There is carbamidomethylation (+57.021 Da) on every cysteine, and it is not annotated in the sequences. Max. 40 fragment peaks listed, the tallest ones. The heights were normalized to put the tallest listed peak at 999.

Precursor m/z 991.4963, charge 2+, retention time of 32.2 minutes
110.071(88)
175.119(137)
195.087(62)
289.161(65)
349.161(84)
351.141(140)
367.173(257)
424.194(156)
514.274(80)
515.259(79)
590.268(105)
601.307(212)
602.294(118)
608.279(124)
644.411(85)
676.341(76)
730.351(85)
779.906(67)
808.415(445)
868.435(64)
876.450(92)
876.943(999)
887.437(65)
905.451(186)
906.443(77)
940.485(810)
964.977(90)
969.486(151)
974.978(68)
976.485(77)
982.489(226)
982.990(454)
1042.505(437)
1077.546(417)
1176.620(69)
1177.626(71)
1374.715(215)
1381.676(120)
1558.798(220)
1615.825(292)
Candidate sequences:
#1 TQHGPSPTVHPIQ(deam)SPQNR (fairly confident, 95%)
Formula: C84H132N28O28; Monoisotopic mass: 1980.9766 Da; Precursor mass error: +0.7 ppm; Intensity explained: 86%; Bonds covered: 12 of 17; Protein's organism: Homo sapiens
Annotation: 876.943 is y16^2 | 940.485 is y8 | 982.990 is prec-17^2 | 808.415 is y15^2 | 1042.505 is b10 | 1077.546 is y9 | 1615.825 is y15 | 367.173 is b3 | 982.489 is prec-18^2 | 1558.798 is y14 | 1374.715 is y12 | 601.307 is y5 | 905.451 is b9 | 424.194 is b4 | 175.119 is y1 | 608.279 is b6 | 1381.676 is b13 | 590.268 is b6-18 | 110.071 is H immonium | 730.351 is y6 | 349.161 is b3-18 | 514.274 is y4 | 1177.626 is y10 isotope | 1176.620 is y10 | 779.906 is y14^2 | 289.161 is y2 | 887.437 is b9-18 | 868.435 is y16-17^2 | 195.087 is internal HG

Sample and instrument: The sample was sourced from Homo sapiens. The protein sample was treated with trypsin for digestion. Dissociation method: HCD.